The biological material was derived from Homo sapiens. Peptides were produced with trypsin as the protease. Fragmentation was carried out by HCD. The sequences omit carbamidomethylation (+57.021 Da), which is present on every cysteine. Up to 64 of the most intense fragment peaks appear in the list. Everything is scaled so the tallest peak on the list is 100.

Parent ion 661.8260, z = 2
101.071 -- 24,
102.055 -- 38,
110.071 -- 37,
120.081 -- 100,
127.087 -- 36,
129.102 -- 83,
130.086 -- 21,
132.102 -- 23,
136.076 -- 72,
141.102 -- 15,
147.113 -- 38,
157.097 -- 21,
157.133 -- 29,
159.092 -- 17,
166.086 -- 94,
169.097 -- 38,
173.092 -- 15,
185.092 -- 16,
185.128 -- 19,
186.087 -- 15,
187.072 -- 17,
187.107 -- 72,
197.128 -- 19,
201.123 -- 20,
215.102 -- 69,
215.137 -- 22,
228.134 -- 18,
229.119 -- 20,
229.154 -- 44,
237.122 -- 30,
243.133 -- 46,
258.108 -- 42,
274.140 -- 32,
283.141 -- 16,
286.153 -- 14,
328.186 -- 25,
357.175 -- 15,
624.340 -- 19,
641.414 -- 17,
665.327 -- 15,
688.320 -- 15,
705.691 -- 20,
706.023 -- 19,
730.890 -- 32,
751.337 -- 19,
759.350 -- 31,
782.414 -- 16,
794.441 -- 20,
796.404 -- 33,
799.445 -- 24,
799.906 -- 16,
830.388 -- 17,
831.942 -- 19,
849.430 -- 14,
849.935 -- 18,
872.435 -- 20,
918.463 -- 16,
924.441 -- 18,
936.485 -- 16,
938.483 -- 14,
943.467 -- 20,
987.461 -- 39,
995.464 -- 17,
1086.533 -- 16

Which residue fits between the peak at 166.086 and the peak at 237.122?
The observed gap, 71.036, agrees with the residue mass of alanine (A), 71.037.

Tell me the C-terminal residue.
Phenylalanine (F)

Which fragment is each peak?
y1 +F (166.086); y2 +A (237.122); y9 (995.464); b2 +DV (215.102); b3 +I (328.186); b8 (872.435); b9 +D (987.461); b10 +V (1086.533); a2 (187.107); imm E (102.055); imm F (120.081)

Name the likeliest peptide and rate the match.
DVIATDKEDVAF
Probability: 99%
Other candidates: nothing close

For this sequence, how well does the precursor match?
The calculated m/z comes out at 661.8274, for an error of -2.1 ppm.

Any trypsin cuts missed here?
The enzyme failed to cut after K7, giving a count of 1.

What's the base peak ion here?
The peak at m/z 120.081 comes from imm F, that is, the immonium ion of phenylalanine.